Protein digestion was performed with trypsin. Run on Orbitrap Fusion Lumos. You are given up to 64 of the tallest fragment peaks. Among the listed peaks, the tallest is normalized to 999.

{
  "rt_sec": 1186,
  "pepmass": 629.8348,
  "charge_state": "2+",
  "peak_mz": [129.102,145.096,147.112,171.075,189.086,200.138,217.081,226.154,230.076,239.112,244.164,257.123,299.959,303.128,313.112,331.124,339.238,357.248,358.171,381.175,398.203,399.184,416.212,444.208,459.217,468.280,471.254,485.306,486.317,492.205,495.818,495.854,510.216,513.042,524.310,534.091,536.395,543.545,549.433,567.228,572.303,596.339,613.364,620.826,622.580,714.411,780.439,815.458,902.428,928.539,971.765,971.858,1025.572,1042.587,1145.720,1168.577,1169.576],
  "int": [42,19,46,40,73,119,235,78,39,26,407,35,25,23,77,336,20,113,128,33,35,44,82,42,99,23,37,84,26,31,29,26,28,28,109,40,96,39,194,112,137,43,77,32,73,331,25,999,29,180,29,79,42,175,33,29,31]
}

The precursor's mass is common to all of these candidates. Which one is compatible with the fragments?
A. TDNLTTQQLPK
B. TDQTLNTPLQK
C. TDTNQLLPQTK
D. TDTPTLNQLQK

Option A. Match counts for b and y ions: 12 for A, 4 for B, 3 for C and 3 for D.

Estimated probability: 99%
Ions assigned:
mz,ion
129.102,y(1)-18
147.112,y(1)
189.086,a(2)
217.081,b(2)
226.154,y(2)-18
230.076,int DN
244.164,y(2)
257.123,int QQ
303.128,a(3)
313.112,b(3)-18
331.124,b(3)
339.238,y(3)-18
357.248,y(3)
358.171,int TQQ
416.212,a(4)
444.208,b(4)
459.217,int TTQQ
468.280,y(4)-17
471.254,int TQQL
485.306,y(4)
596.339,y(5)-17
613.364,y(5)
620.826,precursor-18(2+)
714.411,y(6)
815.458,y(7)
928.539,y(8)
1042.587,y(9)